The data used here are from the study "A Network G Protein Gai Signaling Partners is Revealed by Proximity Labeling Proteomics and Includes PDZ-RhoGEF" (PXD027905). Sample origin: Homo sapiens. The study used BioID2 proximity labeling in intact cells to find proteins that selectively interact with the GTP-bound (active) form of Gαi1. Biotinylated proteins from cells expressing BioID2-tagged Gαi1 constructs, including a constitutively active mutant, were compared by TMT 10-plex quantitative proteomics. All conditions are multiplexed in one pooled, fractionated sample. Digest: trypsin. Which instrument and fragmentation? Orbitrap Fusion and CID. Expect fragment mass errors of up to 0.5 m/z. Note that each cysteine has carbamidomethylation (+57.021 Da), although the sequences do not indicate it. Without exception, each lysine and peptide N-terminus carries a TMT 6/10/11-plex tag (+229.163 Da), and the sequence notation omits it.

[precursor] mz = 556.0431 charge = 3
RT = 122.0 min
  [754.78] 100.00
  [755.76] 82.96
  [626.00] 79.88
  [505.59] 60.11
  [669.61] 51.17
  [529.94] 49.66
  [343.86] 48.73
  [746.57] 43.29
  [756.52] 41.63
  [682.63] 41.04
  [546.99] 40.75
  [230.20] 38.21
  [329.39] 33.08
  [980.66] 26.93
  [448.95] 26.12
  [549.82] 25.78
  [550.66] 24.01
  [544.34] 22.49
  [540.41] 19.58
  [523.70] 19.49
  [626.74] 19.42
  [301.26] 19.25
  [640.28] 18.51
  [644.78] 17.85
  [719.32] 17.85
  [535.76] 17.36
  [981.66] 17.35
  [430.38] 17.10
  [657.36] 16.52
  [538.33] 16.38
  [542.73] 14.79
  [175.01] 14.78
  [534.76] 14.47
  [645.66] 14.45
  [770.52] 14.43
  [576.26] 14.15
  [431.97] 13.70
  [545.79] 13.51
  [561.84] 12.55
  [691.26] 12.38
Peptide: VKPLLLQLQR (confidence 0.99)
Precursor error: +0.2 ppm | Intensity explained: 44% | Cleavages seen: 8 of 9 | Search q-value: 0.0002 | Protein match: Cullin-7 (CUL7, Q14999) | Protein's organism: Homo sapiens | Neutral mass: 1665.107 Da | Stretches of unproven order: P3-L4
Labelled peaks: y1 +R (175.01), y4 +QLQ (544.34), y5 +L (657.36), y6 +L (770.52), y8 +PL (980.66), y9++ +K (669.61), b2++ +VK (343.86), b4++ +PL (448.95), b5++ +L (505.59), b6++ +L (561.84), b7++ +Q (626.00), b8++ +L (682.63), b9++ +Q (746.57), a1 (301.26), y5++ or b1 (329.39), y8 isotope (981.66)